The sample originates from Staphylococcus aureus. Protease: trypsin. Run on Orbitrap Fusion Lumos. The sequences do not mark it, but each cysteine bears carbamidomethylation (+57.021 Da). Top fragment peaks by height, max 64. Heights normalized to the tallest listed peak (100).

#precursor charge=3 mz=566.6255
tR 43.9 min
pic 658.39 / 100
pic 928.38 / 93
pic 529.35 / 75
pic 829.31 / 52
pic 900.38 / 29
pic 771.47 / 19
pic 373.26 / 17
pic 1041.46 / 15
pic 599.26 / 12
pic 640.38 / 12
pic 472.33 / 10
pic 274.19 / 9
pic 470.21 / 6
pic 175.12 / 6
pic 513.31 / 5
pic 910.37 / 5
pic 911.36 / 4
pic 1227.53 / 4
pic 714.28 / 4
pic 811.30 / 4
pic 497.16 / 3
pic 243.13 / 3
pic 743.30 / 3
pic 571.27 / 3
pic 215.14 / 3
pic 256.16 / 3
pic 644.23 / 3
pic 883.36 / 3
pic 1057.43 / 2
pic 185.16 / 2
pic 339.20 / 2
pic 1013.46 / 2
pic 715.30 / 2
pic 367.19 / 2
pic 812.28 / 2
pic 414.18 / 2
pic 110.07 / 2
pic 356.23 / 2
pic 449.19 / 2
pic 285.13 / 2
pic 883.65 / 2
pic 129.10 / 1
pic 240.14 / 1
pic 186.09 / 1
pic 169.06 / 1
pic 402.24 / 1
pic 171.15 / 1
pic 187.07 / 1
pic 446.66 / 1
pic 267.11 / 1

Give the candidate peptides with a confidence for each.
{"GQFHENDVIEGVVVR": 0.99}

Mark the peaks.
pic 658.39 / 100 y6
pic 928.38 / 93 n/a
pic 529.35 / 75 y5
pic 829.31 / 52 n/a
pic 900.38 / 29 n/a
pic 771.47 / 19 y7
pic 373.26 / 17 y3
pic 1041.46 / 15 n/a
pic 599.26 / 12 b5
pic 640.38 / 12 y6-H2O
pic 472.33 / 10 y4
pic 274.19 / 9 y2
pic 470.21 / 6 b4
pic 175.12 / 6 y1
pic 513.31 / 5 n/a
pic 910.37 / 5 b8-NH3
pic 911.36 / 4 n/a
pic 1227.53 / 4 n/a
pic 714.28 / 4 n/a
pic 811.30 / 4 b7-NH3
pic 497.16 / 3 n/a
pic 243.13 / 3 internal IE
pic 743.30 / 3 n/a
pic 571.27 / 3 n/a
pic 215.14 / 3 internal IE-CO
pic 256.16 / 3 internal GVV
pic 644.23 / 3 n/a
pic 883.36 / 3 n/a
pic 1057.43 / 2 n/a
pic 185.16 / 2 n/a
pic 339.20 / 2 n/a
pic 1013.46 / 2 n/a
pic 715.30 / 2 n/a
pic 367.19 / 2 n/a
pic 812.28 / 2 n/a
pic 414.18 / 2 internal FHE
pic 110.07 / 2 imm(H)
pic 356.23 / 2 y3-NH3
pic 449.19 / 2 n/a
pic 285.13 / 2 internal FH
pic 883.65 / 2 n/a
pic 129.10 / 1 n/a
pic 240.14 / 1 n/a
pic 186.09 / 1 b2
pic 169.06 / 1 b2-NH3
pic 402.24 / 1 n/a
pic 171.15 / 1 n/a
pic 187.07 / 1 internal EG
pic 446.66 / 1 n/a
pic 267.11 / 1 internal HE

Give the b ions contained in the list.
b2, b4 and b5.

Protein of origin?
Small ribosomal subunit protein bS1 (rpsA, Q99U14), residues 274 to 288.

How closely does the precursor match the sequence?
Error in ppm: +0.8 (calculated m/z 566.6250).